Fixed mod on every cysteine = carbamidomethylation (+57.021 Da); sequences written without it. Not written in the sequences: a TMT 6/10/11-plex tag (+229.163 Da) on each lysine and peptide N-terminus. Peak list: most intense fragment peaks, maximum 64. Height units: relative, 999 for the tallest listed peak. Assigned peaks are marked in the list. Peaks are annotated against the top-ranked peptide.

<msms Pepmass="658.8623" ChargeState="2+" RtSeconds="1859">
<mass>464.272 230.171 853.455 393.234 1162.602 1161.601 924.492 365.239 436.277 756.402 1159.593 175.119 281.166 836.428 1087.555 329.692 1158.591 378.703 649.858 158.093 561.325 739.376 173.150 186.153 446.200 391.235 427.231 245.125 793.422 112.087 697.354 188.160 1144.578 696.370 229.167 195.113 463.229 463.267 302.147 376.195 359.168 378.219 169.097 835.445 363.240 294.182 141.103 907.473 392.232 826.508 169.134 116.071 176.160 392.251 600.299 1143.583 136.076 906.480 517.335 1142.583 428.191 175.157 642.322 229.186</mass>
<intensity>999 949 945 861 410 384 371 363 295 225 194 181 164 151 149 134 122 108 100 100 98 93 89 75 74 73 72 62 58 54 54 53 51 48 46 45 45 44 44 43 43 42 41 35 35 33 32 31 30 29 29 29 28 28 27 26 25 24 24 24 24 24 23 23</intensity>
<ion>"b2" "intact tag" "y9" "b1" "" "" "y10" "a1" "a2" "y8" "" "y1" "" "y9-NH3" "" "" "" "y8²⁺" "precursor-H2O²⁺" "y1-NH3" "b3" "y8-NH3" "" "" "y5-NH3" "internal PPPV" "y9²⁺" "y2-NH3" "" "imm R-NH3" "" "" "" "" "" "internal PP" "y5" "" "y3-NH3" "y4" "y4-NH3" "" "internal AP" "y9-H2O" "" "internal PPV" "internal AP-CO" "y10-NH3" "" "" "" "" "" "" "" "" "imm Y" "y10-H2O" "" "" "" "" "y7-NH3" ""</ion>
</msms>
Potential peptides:
* YAPPPVSGGSR	0.99
Precursor mass error: +1.0 ppm
Intensity explained: 73%
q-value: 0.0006
Organism: Oreochromis niloticus
Order not shown by the fragments: P4-V6, G8-S10

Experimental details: Species sampled: Oreochromis niloticus niloticus. Sample conditions: fraction: 5. Cleavage enzyme: trypsin. Data were collected with HCD fragmentation on Q Exactive.